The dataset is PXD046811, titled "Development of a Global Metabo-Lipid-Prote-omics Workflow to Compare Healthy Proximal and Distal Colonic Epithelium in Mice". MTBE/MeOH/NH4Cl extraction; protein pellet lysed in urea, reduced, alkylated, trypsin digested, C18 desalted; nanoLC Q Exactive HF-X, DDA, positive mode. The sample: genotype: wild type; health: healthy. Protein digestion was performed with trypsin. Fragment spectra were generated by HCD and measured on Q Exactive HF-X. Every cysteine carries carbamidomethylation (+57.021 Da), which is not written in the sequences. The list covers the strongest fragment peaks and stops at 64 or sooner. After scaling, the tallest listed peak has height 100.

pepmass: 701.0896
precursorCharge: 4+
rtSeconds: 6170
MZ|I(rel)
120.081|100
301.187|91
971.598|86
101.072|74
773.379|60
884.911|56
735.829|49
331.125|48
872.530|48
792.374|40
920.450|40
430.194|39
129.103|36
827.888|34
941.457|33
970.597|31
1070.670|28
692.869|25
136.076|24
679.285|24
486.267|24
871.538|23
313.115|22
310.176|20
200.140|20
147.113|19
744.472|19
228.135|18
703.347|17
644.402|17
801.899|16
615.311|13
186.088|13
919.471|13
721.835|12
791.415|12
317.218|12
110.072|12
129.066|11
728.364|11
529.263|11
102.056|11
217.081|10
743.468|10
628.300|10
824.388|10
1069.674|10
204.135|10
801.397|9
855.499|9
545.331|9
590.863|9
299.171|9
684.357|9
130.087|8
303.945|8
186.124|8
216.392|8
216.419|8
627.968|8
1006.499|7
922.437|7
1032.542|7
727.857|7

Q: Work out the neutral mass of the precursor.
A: Neutral mass: 2800.329 Da; formula: (m/z − 1.00728) × 4.

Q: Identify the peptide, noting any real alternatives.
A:
1) YSQKYHDFGCALLANLFASEGQPGK - 99%

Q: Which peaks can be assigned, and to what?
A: y1 147.113 | y2 204.135 | y3 301.187 | y5 486.267 | y6 615.311 | y8 773.379 | y9 920.450 | b11²⁺ 679.285 | b12²⁺ 735.829 | b13²⁺ 792.374 | b14²⁺ 827.888 | b15²⁺ 884.911 | b16²⁺ 941.457 | b16³⁺ 627.968 | y1-H2O 129.103 | y1-NH3 130.087 | y2-H2O 186.124 | internal AN 186.088 | internal NL-CO 200.140 | internal SE 217.081 | internal NL 228.135 | internal LAN 299.171 | imm. Q 101.072 | imm. E 102.056 | imm. H 110.072 | imm. F 120.081 | imm. Y 136.076 | b16³⁺+i 628.300
Apparently also in the isolation window: DSQVVQVVLDGLK [z=2] - y3 317.218 | b3 331.125 | b4 430.194 | b5 529.263 | y5 545.331 | y6 644.402 | y7 743.468 | y9 970.597